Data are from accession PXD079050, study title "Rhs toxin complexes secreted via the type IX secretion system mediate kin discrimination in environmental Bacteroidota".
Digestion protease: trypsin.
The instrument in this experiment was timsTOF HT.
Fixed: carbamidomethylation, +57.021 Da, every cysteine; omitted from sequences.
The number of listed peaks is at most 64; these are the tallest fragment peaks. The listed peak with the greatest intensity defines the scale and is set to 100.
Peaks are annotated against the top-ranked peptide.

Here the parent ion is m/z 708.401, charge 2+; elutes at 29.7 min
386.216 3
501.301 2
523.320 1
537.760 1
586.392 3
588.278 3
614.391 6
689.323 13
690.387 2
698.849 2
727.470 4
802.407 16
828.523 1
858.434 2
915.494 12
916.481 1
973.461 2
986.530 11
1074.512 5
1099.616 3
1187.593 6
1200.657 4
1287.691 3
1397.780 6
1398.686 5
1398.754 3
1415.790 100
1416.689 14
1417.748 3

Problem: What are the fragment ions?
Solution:
ion	m/z
y3+	386.216
b5+	501.301
a6+	586.392
y5+	588.278
b6+	614.391
y6+	689.323
b7+	727.470
y7+	802.407
b8+	828.523
y8+	915.494
y9+	986.530
y10+	1099.616
y11+	1200.657
y12+	1287.691
parent+	1415.790

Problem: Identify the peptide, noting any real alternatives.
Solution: KSTLAIITSDNPR
Confidence: 0.99
Alternatives: none

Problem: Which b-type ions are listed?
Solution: b5, b6, b7 and b8.

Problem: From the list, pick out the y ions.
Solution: y3, y5, y6, y7, y8, y9, y10, y11 and y12.